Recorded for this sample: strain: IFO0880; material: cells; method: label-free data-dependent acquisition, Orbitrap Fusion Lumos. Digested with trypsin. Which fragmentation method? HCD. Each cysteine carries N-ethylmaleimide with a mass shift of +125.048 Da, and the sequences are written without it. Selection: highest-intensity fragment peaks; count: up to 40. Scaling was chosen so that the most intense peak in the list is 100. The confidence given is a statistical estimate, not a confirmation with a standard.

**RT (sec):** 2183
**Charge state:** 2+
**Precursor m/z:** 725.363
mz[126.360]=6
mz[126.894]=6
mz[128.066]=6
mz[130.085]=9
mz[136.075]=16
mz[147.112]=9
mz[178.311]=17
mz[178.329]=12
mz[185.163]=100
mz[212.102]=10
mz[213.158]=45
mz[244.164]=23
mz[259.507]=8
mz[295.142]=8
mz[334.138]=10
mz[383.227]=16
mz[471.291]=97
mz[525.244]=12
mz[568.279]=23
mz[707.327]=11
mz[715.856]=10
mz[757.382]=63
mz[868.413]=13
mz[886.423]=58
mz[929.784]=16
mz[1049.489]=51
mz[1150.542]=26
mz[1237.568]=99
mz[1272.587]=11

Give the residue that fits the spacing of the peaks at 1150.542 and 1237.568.
The spacing of 87.026 matches serine (S), whose residue mass is 87.032.

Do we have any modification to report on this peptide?
No, none.

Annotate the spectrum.
147.112 y1 +K
471.291 y4 +PNI
757.382 y7 +GND
886.423 y8 +E
1049.489 y9 +Y
525.244 y9²⁺
1150.542 y10 +T
1237.568 y11 +S
213.158 b2 +LV
130.085 y1-NH3
868.413 y8-H2O
383.227 b4-H2O
185.163 a2
212.102 internal-PN
136.075 imm Y

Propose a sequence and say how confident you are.
* LVSTYEGNDPNIK [99%]

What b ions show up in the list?
b2.

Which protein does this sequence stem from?
non-specific serine/threonine protein kinase (AAT19DRAFT_9009, A0A2T0AIV1, Rhodotorula toruloides), residues 1105 to 1117; it is shared, with other genes numbering 2.

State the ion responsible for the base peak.
You are looking at a2 at m/z 185.163, which corresponds to the first 2 residues (LV), charge 1+, minus CO.